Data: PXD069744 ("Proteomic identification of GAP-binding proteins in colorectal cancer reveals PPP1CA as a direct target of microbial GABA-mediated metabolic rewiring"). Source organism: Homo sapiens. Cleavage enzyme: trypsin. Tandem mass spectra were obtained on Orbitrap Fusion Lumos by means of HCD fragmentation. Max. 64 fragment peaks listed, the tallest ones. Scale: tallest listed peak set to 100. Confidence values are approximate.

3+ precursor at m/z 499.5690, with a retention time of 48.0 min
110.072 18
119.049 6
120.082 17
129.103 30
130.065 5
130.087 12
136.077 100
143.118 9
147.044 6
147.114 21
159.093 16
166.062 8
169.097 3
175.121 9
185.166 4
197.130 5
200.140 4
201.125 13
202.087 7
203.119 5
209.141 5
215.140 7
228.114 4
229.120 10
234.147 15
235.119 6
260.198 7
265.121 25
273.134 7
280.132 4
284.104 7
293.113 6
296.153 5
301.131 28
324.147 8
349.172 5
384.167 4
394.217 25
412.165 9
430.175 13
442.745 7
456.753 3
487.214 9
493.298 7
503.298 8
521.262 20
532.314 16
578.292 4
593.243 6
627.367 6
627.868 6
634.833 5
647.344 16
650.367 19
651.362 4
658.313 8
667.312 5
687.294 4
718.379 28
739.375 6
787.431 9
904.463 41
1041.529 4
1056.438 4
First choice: YEYHWADGTNIK
Confidence: 99%
Alternative assignments: n/a
Mods: none; Calculated monoisotopic mass: 1495.6732 Da; Share of listed intensity explained: 61%; Bonds covered: 9 of 11; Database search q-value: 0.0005; Precursor neutral mass: 1495.685 Da; Stretches of unproven order: G8-N10
Fragment assignments: 136.077 immonium Y, 904.463 y8, 129.103 y1-H2O, 301.131 int. YH, 718.379 y7, 265.121 a2, 147.114 y1, 521.262 y9++, 110.072 immonium H, 159.093 immonium W, 532.314 y5, 647.344 y6, 430.175 int. EYH, 130.087 y1-NH3, 412.165 int. EYH-H2O, 487.214 int. YHW, 658.313 y11-H2O++, 324.147 int. HW, 260.198 y2, 293.113 b2, 593.243 b4, 667.312 y11++, 296.153 int. HW-CO, 1041.529 y9